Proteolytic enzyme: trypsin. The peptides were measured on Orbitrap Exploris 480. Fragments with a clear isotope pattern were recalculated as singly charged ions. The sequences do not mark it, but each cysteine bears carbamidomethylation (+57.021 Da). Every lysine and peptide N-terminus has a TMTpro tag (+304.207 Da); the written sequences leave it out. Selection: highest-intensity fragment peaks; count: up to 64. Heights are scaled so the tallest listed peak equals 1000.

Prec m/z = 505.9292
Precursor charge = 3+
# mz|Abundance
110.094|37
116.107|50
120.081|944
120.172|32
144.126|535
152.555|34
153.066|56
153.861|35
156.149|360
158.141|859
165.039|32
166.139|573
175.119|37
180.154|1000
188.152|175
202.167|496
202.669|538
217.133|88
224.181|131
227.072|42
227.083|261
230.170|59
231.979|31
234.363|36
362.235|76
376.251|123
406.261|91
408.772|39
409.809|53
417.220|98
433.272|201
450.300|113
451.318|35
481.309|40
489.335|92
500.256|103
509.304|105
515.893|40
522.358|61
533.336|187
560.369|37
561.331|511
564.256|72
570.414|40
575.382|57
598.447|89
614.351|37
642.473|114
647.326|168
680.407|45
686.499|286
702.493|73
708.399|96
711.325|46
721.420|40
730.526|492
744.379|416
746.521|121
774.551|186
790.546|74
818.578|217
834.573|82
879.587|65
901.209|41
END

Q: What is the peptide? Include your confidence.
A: AGQFPFM[Oxidation]ANGR (almost certain, 99%)

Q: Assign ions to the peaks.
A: 175.12 [y1], 417.22 [y4], 564.26 [y5], 711.33 [y6], 376.25 [b1], 433.27 [b2], 561.33 [b3], 708.40 [b4], 647.33 [y6-CH4SO], 744.38 [y7-CH4SO], 533.34 [a3], 680.41 [a4], 500.26 [p-NH3 3+], 120.08 [imm(F)]

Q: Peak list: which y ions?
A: y1, y4, y5 and y6.

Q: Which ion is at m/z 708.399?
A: What appears at m/z 708.399 is b4, namely the first 4 residues (AGQF), charge 1+.

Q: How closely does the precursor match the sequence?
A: Calc. m/z 505.9281, error +2.2 ppm.

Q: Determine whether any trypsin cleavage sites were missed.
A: Missed cleavages: none.